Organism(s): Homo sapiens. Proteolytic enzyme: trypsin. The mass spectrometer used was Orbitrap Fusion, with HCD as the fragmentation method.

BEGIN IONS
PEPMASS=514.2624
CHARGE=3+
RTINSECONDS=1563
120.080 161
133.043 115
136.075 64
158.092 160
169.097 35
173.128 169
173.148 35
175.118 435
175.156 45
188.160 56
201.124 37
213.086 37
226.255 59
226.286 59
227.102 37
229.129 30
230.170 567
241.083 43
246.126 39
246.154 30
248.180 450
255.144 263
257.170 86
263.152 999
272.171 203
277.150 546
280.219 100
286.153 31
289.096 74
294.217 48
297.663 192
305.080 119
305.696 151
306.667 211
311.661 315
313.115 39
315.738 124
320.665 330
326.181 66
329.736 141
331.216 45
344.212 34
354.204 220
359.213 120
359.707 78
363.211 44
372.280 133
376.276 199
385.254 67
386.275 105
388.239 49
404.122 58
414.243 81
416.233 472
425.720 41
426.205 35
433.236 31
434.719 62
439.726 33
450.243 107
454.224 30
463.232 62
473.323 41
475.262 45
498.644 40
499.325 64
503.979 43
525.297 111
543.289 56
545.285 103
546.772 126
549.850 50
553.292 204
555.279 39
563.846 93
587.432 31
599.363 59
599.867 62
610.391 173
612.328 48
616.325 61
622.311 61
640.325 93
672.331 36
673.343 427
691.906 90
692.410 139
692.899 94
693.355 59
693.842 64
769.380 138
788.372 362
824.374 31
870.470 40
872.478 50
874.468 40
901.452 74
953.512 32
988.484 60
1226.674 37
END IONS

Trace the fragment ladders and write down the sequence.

The 3+ precursor ion, m/z 514.2624, has neutral mass 1539.765 Da.

The y-ion series, read from the C-terminus, with a start of 19.018 (water plus a proton):
y1 175.118: +156.100 = R
y2 272.171: +97.053 = P
y3 385.254: +113.083 = L/I
y4 545.285: +160.031 = C(+57.02)
y5 616.325: +71.040 = A
y6 673.343: +57.018 = G
y7 788.372: +115.029 = D
y8 901.452: +113.080 = L/I
y9 988.484: +87.032 = S
What remains between the final y ion and the whole peptide (MH+)? 552.29 = a gap consistent with H + W, after taking off the terminal +229.16

The b series goes from the N-terminus, and its starting value is a proton (1.007):
b1 359.213: +358.206 = E with the terminal +229.16
b2 416.233: +57.020 = G
b3 553.292: +137.059 = H
b4 640.325: +87.033 = S

Match: [+229.1629]-EGHSLDGAC[+57.0215]IPR, calculated mass 1539.767 Da. The steps do not tell L from I, so the letters chosen there are not shown by the ladders.

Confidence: 0.99
Annotated peaks:
133.043,immonium C(cam)
158.092,y1-17
175.118,y1
230.170,cleaved tag
255.144,y2-17
272.171,y2
277.150,b3^2
289.096,internal GAC[+57.0215]
311.661,b4-18^2
320.665,b4^2
331.216,a1
359.213,b1
385.254,y3
388.239,a2
404.122,internal DGAC[+57.0215]
416.233,b2
425.720,b6-18^2
434.719,b6^2
454.224,b7-18^2
463.232,b7^2
525.297,a3
545.285,y4
553.292,b3
612.328,a4
616.325,y5
622.311,b4-18
640.325,b4
673.343,y6
788.372,y7
901.452,y8
988.484,y9